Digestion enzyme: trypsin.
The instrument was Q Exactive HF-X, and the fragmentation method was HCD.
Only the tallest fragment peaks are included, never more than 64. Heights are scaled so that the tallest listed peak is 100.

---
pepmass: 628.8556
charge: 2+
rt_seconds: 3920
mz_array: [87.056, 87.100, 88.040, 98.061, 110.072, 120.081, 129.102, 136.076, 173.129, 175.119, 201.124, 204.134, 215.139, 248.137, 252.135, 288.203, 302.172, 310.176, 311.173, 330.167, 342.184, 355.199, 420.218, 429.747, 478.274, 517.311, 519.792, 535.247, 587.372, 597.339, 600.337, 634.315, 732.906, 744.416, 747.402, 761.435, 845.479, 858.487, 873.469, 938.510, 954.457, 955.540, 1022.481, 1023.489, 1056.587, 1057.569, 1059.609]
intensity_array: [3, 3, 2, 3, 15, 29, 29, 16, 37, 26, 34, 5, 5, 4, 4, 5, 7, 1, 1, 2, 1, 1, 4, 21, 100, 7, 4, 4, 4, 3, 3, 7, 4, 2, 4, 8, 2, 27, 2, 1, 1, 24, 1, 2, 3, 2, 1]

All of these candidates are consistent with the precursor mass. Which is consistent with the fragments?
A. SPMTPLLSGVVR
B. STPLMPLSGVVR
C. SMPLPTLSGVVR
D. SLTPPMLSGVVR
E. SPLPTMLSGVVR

Candidate D: SLTPPMLSGVVR. In terms of matched b and y ions, the counts are 2 for A, 4 for B, 2 for C, 10 for D and 3 for E.

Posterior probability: 99%
Ion assignments: 478.274 = y9 2+, 173.129 = a2, 201.124 = b2, 858.487 = y8, 175.119 = y1, 955.540 = y9, 429.747 = y8 2+, 761.435 = y7, 517.311 = y5, 302.172 = b3, 215.139 = internal-LT, 519.792 = y10-H2O 2+, 1056.587 = y10, 342.184 = internal-PML, 938.510 = y9-NH3